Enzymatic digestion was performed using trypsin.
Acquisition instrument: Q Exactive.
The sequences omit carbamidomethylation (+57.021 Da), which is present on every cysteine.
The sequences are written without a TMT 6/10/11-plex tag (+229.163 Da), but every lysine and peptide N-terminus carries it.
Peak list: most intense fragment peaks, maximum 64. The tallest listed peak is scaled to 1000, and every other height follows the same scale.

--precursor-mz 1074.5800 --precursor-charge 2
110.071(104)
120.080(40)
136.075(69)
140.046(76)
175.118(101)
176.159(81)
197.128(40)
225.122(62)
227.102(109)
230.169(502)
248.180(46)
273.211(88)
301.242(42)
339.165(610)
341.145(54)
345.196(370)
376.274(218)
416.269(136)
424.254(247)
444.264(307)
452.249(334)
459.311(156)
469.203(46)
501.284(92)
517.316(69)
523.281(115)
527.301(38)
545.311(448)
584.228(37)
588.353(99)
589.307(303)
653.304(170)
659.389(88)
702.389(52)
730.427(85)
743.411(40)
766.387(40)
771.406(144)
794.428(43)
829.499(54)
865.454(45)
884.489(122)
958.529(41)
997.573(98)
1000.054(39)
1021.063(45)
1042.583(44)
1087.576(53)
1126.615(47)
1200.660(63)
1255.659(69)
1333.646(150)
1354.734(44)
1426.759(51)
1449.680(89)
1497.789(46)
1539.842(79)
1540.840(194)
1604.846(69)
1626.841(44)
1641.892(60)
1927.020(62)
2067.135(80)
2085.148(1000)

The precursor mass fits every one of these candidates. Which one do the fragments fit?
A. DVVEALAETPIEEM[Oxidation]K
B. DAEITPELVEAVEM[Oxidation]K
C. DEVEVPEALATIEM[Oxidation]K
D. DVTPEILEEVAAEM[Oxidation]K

D. b and y ion matches: 4 for A, 2 for B, 2 for C and 11 for D.

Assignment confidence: 0.99
Annotation: cleaved tag at 230.169; b1+ at 345.196; y1+ at 376.274; a2+ at 416.269; b2+ at 444.264; y2-CH4SO+ at 459.311; a3+ at 517.316; b3-H2O+ at 527.301; b3+ at 545.311; y3-CH4SO+ at 588.353; y4-CH4SO+ at 659.389; y5-CH4SO+ at 730.427; a5+ at 743.411; b5+ at 771.406; y5+ at 794.428; y6-CH4SO+ at 829.499; b6+ at 884.489; b7+ at 997.573; prec-CH4SO++ at 1042.583; y8-CH4SO+ at 1087.576; b8+ at 1126.615; y9-CH4SO+ at 1200.660; b9+ at 1255.659; b10+ at 1354.734; y12-CH4SO+ at 1539.842